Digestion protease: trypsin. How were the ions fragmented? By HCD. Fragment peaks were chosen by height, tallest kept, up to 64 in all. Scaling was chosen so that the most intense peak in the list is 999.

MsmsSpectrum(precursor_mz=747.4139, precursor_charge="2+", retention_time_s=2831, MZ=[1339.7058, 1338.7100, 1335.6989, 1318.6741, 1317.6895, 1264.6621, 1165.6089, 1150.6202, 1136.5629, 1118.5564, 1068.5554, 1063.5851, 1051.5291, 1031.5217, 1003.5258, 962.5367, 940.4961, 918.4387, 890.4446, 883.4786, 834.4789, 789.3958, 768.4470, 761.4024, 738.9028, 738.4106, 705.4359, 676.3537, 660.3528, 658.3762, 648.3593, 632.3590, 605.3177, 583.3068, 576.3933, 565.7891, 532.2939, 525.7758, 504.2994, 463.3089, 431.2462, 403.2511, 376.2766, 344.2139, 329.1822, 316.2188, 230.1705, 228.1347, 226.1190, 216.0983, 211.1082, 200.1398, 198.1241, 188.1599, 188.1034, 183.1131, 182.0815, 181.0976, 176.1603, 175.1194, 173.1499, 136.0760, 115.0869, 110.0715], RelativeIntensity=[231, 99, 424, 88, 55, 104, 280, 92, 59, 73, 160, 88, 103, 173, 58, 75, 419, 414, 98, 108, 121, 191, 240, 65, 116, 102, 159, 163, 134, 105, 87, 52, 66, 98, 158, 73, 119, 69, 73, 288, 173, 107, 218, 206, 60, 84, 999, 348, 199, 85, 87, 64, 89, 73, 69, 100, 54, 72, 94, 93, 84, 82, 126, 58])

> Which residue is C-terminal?
Residue: lysine (K).

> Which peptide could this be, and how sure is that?
#1 (+229.16)-NSTQEEISK(+229.16) 0.99

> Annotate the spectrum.
* 376.2766 = y1 +K(+229.16)
* 463.3089 = y2 +S
* 576.3933 = y3 +I
* 705.4359 = y4 +E
* 834.4789 = y5 +E
* 962.5367 = y6 +Q
* 1063.5851 = y7 +T
* 1150.6202 = y8 +S
* 344.2139 = b1 +(+229.16)-N
* 431.2462 = b2 +S
* 532.2939 = b3 +T
* 660.3528 = b4 +Q
* 789.3958 = b5 +E
* 918.4387 = b6 +E
* 1031.5217 = b7 +I
* 1118.5564 = b8 +S
* 316.2188 = a1
* 403.2511 = a2
* 504.2994 = a3
* 632.3590 = a4
* 761.4024 = a5
* 890.4446 = a6
* 1003.5258 = a7
* 738.4106 = precursor-18^2+
* 738.9028 = precursor-17^2+
* 230.1705 = whole tag

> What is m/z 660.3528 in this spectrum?
The ion b4 gives the peak at m/z 660.3528; it corresponds to the first 4 residues (NSTQ), charge 1+.